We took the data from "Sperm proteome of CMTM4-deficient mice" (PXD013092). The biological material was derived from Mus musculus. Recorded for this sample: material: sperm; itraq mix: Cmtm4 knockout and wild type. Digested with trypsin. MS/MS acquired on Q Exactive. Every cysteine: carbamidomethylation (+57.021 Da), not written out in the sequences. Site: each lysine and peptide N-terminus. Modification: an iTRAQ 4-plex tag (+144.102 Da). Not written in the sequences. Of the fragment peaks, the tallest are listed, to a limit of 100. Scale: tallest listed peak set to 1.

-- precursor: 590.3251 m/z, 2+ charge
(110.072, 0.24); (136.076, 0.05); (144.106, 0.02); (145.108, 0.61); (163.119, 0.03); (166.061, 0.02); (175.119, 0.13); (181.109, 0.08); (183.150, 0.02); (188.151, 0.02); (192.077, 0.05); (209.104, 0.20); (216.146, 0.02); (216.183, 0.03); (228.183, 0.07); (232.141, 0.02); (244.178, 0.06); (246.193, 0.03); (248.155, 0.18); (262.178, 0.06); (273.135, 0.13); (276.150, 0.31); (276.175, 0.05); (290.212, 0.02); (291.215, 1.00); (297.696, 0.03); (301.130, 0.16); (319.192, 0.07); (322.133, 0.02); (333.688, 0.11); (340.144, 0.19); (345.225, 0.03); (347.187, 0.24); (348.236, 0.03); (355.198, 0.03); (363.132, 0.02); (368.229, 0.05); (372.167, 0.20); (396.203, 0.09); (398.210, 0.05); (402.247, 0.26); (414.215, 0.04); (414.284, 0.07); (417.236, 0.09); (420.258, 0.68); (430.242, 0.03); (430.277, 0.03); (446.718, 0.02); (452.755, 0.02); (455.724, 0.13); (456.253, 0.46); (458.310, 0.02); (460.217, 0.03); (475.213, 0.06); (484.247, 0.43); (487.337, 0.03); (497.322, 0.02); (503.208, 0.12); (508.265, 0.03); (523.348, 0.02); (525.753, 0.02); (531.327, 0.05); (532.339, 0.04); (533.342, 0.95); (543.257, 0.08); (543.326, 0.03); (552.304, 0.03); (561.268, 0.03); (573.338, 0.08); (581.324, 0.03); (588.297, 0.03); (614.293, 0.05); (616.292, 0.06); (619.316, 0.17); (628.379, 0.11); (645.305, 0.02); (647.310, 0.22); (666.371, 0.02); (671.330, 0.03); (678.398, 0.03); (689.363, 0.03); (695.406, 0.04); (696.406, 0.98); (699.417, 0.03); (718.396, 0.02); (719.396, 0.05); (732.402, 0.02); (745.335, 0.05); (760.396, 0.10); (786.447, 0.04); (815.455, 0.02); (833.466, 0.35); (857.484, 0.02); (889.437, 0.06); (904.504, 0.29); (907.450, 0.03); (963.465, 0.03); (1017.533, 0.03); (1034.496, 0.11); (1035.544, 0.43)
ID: MAHYLEK (0.99)
Modifications: only the fixed ones; Calculated mass: 1178.6361 Da; Precursor error: -0.4 ppm; Explained intensity: 72%; Bond coverage: 6 of 6; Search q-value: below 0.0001; Protein: Carnitine O-acetyltransferase (Crat, P47934); Protein positions: 603-609; Organism: Mus musculus; Residues the ladder does not order: none
Peaks accounted for: y1 = 291.215, y4 = 696.406, y3 = 533.342, y2 = 420.258, whole tag = 145.108, a3 = 456.253, b3 = 484.247, y5 = 833.466, b1 = 276.150, y6 = 904.504, y2-H2O = 402.247, imm. H = 110.072, b2 = 347.187, b4 = 647.310, int(AHY) = 372.167, int(AH) = 209.104, a1 = 248.155, a4 = 619.316, int(HY) = 301.130, int(HY-CO) = 273.135, b5 = 760.396, y5++ = 417.236, int(AH-CO) = 181.109, int(HYLE) = 543.257, a2 = 319.192, b6 = 889.437, imm. Y = 136.076, int(HYL) = 414.215, y4-H2O = 678.398, p-H2O++ = 581.324, y5-H2O = 815.455, y6++ = 452.755, a5 = 732.402